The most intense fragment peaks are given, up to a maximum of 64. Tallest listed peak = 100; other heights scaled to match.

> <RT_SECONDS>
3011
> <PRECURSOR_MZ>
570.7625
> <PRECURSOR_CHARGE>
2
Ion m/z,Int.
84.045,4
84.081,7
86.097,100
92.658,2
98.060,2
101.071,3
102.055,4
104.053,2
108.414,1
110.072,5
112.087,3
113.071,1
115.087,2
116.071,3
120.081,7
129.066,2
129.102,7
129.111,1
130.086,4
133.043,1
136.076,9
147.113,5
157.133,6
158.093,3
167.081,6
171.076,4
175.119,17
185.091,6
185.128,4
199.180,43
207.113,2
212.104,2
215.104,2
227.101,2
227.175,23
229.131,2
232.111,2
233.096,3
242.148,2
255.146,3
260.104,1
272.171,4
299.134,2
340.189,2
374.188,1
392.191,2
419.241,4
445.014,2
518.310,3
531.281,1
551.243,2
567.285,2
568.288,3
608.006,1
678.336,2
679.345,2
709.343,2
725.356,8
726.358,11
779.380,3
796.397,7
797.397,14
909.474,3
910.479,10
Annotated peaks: 84.045 is imm. E-18, 102.055 is a1, 104.053 is imm. M, 112.087 is imm. R-17, 120.081 is imm. F, 133.043 is imm. C(cam), 158.093 is y1-17, 175.119 is y1, 233.096 is a2, 255.146 is y2-17, 272.171 is y2, 419.241 is y3, 518.310 is y4, 678.336 is y5, 779.380 is y6
Putative peptide: EMTTC[Carbamidomethyl]VFPR - fairly confident, 90%
Monoisotopic mass: 1139.5104 Da
Mass error: +0.1 ppm
Backbone bonds with an ion: 6 of 8
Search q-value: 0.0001
Protein match: Poly(A)-specific ribonuclease PARN (PARN, O95453)
Position in protein: 313-321
Protein's organism: Homo sapiens
Neutral mass: 1139.510 Da

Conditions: The analysed material came from Homo sapiens. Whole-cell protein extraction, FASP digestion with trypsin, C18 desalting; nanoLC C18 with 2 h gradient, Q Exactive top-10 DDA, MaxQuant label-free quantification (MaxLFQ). Conditions of this sample: strain: MO3.13 oligodendroglial cell line; material: cells; treatment: untreated control; medium: DMEM high glucose with 10% FBS. The digest was prepared with trypsin. Instrument: Q Exactive (fragmentation by HCD).